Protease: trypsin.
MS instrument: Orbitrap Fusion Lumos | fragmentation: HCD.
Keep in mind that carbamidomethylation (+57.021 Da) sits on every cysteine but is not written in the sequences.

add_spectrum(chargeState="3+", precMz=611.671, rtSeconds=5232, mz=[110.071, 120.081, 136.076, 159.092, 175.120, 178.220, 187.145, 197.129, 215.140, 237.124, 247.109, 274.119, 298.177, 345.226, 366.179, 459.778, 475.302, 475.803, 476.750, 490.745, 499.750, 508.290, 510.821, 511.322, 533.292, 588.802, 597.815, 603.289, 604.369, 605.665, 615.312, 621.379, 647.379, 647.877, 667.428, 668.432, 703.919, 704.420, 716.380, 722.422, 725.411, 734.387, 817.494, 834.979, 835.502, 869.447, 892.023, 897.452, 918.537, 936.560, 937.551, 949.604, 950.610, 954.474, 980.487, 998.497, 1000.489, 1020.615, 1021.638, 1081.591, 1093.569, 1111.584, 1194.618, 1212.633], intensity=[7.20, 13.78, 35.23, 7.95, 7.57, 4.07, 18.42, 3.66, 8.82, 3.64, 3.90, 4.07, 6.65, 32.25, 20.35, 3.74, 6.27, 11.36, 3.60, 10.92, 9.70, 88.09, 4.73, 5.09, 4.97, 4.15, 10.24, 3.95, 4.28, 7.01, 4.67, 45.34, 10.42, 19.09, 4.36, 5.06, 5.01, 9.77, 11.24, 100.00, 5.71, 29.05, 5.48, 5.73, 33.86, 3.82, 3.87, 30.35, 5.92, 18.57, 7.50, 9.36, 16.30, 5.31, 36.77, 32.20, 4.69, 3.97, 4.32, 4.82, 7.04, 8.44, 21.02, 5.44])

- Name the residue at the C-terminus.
  R (arginine).

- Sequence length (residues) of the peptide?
  The peptide has 16 residues.

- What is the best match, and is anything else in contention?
  1) DLHPGTLYTLTLYGLR (0.99)

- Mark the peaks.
  722.422 y6; 508.290 y4; 621.379 y5; 980.487 b9-H2O; 136.076 immonium Y; 835.502 y7; 345.226 y3; 998.497 b9; 897.452 b8; 734.387 b7; 1194.618 b11-H2O; 366.179 b3; 936.560 y8; 187.145 internal TL-CO; 716.380 b7-H2O; 490.745 b9-H2O^2; 597.815 b11-H2O^2; 499.750 b9^2; 215.140 internal TL; 1111.584 b10; 175.120 y1; 110.071 immonium H; 1093.569 b10-H2O; 605.665 p-H2O^3; 918.537 y8-H2O; 725.411 y13-H2O^2; 817.494 y7-H2O; 1212.633 b11; 603.289 b6-H2O; 459.778 y8-H2O^2; 197.129 internal TL-H2O